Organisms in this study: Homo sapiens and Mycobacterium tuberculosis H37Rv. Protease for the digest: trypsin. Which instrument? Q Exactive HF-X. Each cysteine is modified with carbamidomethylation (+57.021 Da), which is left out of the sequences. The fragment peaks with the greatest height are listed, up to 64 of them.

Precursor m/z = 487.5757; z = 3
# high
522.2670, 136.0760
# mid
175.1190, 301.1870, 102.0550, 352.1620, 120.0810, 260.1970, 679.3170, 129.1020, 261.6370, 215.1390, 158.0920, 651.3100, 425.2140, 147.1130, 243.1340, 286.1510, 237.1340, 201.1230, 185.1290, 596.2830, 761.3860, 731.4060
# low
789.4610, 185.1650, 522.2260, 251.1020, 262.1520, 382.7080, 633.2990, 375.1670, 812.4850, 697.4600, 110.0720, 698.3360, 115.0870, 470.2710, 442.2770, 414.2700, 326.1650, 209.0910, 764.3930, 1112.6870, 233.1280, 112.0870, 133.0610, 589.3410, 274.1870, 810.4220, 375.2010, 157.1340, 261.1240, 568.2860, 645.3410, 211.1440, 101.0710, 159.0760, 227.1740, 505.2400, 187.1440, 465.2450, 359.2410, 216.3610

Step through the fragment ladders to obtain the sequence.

The precursor appears at m/z 487.5757 with charge 3+; its neutral mass is 1459.705 Da.

The y ions, taken from the C-terminus, build up from water plus a proton (19.018):
y1 175.1190: +156.1012 = R
y2 262.1520: +87.0330 = S
y3 425.2140: +163.0620 = Y
y4 522.2670: +97.0530 = P
y5 651.3100: +129.0430 = E
y6 764.3930: +113.0830 = L/I
The whole peptide (MH+) lies 696.32 above the last y ion, matching an unassigned stretch

b series | from N-terminus | start H+ (1.007):
b2 237.1340: +236.1267 = perhaps H + V (order unknown)
b3 352.1620: +115.0280 = D
b5 596.2830: +244.1210 = perhaps F + P, or L/I + M (order unknown)
b7 810.4220: +214.1390 = perhaps L/I + T (order unknown)

Across the two ladders, b 596.2830 to the complement of y 764.3930: 101.04 = T

The steps fix [236.1267 Da]D[244.1210 Da]TLEPYSR, where a mass stands for residues that they leave open. Leu and Ile weigh the same, so both are written L.

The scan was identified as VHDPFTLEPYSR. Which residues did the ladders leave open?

236.1267: VH, 236.127 by calculation
244.1210: PF, 244.121 by calculation
Peptide mass: 1459.710 Da (calculated).

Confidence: firm, 99%
Peak labels: 175.1190: y1; 262.1520: y2; 425.2140: y3; 522.2670: y4; 261.6370: y4++; 651.3100: y5; 764.3930: y6; 237.1340: b2; 352.1620: b3; 596.2830: b5; 810.4220: b7; 158.0920: y1-NH3; 505.2400: y4-NH3; 633.2990: y5-H2O; 679.3170: b6-H2O; 568.2860: a5; 187.1440: internal-TL-CO; 215.1390: internal-TL; 233.1280: internal-PY-CO; 243.1340: internal-LE; 251.1020: internal-YS; 261.1240: internal-PY; 102.0550: immonium E; 110.0720: immonium H; 112.0870: immonium R-NH3; 120.0810: immonium F; 136.0760: immonium Y